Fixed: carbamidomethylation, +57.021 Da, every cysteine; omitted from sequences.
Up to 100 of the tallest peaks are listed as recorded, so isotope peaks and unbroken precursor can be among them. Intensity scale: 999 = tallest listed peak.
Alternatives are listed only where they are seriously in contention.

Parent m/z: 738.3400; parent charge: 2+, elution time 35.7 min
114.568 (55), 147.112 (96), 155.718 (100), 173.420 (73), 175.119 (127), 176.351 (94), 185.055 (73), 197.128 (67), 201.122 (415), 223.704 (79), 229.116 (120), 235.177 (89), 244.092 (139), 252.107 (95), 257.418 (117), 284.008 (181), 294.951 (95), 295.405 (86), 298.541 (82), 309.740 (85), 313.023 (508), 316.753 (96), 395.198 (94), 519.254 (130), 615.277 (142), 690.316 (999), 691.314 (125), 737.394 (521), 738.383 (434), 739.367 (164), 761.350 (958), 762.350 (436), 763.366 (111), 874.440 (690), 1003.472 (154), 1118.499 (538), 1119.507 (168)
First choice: DLQDELAGNSEQR selected as M+1
Probability correct: 0.90
Formula: C58H95N19O26
Calculated mass: 1473.6696 Da
Explained intensity: 60%
Backbone bonds with an ion: 8 of 12
Protein: Structural maintenance of chromosomes protein 3 (SMC3, Q9UQE7)
Location: 311-323
Order not shown by the fragments: D1-L2, G8-N9, S10-Q12
Peak assignments: 175.119 y1; 201.122 a2; 229.116 b2; 244.092 int. QD; 519.254 y4; 615.277 y5-H2O; 690.316 y6; 691.314 y6 iso1; 761.350 y7; 762.350 y7 iso1; 874.440 y8; 1003.472 y9; 1118.499 y10; 1119.507 y10 iso1

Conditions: Origin (species): Homo sapiens. Proteolysis was carried out with trypsin. Dissociation method: HCD.